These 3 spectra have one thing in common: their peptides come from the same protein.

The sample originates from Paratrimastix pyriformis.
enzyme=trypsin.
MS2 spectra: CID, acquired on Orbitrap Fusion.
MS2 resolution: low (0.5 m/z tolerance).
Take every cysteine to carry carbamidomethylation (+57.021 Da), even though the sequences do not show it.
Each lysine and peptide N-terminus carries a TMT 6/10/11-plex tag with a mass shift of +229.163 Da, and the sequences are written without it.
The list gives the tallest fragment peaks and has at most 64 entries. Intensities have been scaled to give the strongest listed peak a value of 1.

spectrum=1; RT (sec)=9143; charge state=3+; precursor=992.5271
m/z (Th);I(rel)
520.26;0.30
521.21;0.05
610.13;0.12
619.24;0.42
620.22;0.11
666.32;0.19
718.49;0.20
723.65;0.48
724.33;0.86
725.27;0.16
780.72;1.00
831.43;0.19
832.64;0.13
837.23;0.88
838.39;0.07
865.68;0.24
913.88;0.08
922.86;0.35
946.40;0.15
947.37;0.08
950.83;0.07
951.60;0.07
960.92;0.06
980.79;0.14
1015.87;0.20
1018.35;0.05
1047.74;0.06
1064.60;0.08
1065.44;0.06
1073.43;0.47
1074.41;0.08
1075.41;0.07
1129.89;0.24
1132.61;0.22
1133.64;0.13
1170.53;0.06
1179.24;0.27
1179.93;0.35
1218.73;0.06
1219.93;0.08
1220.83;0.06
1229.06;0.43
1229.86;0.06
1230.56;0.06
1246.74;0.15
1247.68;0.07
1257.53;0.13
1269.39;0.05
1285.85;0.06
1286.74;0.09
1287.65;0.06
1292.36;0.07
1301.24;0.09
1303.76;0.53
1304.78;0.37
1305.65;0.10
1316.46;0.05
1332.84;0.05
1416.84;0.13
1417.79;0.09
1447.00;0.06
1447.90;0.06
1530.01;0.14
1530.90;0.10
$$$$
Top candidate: DRFELGVTAIDLLGNGEDLVVGSGSGR
Match confidence: 99%
Fragment matches: 520.26 = y6, 619.24 = y7, 718.49 = y8, 831.43 = y9, 946.40 = y10, 1132.61 = y12, 1246.74 = y13, 1303.76 = y14, 1416.84 = y15, 1530.01 = y16, 1316.46 = y26²⁺, 1218.73 = b9, 610.13 = b9²⁺, 666.32 = b10²⁺, 1447.00 = b11, 724.33 = b11²⁺, 780.72 = b12²⁺, 837.23 = b13²⁺, 865.68 = b14²⁺, 922.86 = b15²⁺, 1015.87 = b17²⁺, 1073.43 = b18²⁺, 1129.89 = b19²⁺, 1179.24 = b20²⁺, 1229.06 = b21²⁺, 1257.53 = b22²⁺, 1219.93 = b21-H2O²⁺, 521.21 = y6 iso1, 620.22 = y7 iso1, 1133.64 = y12 iso1, 1247.68 = y13 iso1, 1304.78 = y14 iso1, 1417.79 = y15 iso1, 1447.90 = b11 iso1, 1530.90 = y16 iso1

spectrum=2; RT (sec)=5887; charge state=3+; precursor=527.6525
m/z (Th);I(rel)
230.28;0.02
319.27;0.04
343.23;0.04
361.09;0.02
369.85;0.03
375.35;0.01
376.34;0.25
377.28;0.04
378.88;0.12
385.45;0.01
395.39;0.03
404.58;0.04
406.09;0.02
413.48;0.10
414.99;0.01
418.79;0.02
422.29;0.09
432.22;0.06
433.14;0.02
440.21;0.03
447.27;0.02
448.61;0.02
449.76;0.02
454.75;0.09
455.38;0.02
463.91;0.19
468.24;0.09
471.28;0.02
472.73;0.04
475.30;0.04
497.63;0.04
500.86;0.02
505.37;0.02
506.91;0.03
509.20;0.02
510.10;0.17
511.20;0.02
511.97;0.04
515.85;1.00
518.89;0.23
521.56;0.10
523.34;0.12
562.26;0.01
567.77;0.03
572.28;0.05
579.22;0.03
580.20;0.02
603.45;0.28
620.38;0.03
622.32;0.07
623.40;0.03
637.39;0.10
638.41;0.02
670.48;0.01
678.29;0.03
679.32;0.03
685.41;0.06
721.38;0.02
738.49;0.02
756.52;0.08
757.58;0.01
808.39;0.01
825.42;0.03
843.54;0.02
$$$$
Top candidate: QTLLASTNFK
Match confidence: 99%
Fragment matches: 376.34 = y1, 523.34 = y2, 637.39 = y3, 825.42 = y5, 572.28 = b3, 685.41 = b4, 756.52 = b5, 378.88 = b5²⁺, 843.54 = b6, 422.29 = b6²⁺, 620.38 = y3-NH3, 721.38 = y4-NH3, 463.91 = b7-H2O²⁺, 413.48 = y5²⁺ or b6-H2O²⁺, 603.45 = b9²⁺ or y9-H2O²⁺, 377.28 = y1 iso1, 638.41 = y3 iso1, 757.58 = b5 iso1

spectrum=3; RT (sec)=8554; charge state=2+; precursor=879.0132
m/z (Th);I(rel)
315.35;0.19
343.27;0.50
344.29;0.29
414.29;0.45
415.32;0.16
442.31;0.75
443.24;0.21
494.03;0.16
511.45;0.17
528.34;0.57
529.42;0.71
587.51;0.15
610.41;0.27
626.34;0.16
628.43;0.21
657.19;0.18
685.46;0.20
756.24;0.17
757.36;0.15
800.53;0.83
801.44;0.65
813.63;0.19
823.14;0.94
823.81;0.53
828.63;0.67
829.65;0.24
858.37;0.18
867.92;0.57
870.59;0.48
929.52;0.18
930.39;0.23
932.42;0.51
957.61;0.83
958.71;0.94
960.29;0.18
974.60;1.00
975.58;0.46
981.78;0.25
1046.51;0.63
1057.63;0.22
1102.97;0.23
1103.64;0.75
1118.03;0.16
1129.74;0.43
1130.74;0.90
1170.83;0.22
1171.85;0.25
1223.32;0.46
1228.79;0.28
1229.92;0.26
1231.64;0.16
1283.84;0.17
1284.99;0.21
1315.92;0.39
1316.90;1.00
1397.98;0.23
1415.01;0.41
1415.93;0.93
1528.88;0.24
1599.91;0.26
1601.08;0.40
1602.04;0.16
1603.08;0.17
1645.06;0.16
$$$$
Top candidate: IVSVGDEGAILIWR
Match confidence: 99%
Fragment matches: 587.51 = y4, 828.63 = y7, 957.61 = y8, 1129.74 = y10, 1228.79 = y11, 1315.92 = y12, 1415.01 = y13, 343.27 = b1, 442.31 = b2, 529.42 = b3, 628.43 = b4, 685.46 = b5, 800.53 = b6, 929.52 = b7, 1057.63 = b9, 1170.83 = b10, 1283.84 = b11, 511.45 = b3-H2O, 610.41 = b4-H2O, 315.35 = a1, 414.29 = a2, 443.24 = b2 iso1, 829.65 = y7 iso1, 1229.92 = y11 iso1

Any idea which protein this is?
Cilia- and flagella-associated protein 52 (PAPYR_7297, A0ABQ8UDE3).

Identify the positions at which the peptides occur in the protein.
DRFELGVTAIDLLGNGEDLVVGSGSGR (244-270), QTLLASTNFK (587-596), IVSVGDEGAILIWR (691-704).

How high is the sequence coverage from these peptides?
covered=51; length=788 residues; coverage=6%